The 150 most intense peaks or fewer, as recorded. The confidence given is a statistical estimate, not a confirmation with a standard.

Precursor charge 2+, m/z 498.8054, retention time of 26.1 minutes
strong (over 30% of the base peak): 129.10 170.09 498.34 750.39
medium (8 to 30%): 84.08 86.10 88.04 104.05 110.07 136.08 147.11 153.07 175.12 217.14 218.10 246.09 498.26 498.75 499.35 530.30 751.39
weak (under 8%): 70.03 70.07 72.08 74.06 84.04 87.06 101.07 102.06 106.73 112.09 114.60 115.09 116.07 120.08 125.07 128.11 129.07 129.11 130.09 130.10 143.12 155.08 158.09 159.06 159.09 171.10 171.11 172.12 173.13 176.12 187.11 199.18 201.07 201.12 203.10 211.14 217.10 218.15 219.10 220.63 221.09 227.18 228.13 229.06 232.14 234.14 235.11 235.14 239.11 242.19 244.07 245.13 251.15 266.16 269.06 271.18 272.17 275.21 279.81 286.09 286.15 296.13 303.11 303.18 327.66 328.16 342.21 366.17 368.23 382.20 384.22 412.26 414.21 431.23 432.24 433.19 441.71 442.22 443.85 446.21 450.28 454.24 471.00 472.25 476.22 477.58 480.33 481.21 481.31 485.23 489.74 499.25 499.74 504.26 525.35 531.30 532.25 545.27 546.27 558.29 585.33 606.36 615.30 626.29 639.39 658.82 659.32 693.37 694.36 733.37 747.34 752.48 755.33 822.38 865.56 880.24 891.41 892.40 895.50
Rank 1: MLLNLHKK
Match confidence: confident
Runners-up: none close
Modifications: none
Formula: C45H81N13O10S
Intensity explained: 21%
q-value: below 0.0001
Protein match: 26S proteasome non-ATPase regulatory subunit 14 (Psmd14, O35593)
Protein positions: 216-223
Organism: Mus musculus
Order not shown by the fragments: none
Peak labels: imm. K-NH3 at 84.08 | imm. L/I at 86.10 | imm. N at 87.06 | imm. M at 104.05 | imm. H at 110.07 | y1-H2O at 129.10 | y1-NH3 at 130.09 | y1-H2O 13C at 130.10 | y1 at 147.11 | a2 at 217.14 | b2 at 245.13 | y2 at 275.21 | y6-NH3 2+ at 368.23 | y3 at 412.26 | b4-H2O at 454.24 | b4 at 472.25 | y4 at 525.35 | y5 at 639.39 | y6 at 752.48 | y7 at 865.56

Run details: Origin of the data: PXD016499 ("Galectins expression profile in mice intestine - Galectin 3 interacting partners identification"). Sample from Mus musculus. Experimental condition: strain: C57BL/6; material: jejunum enterocytes. Proteolysis: trypsin. Ion dissociation was performed by HCD.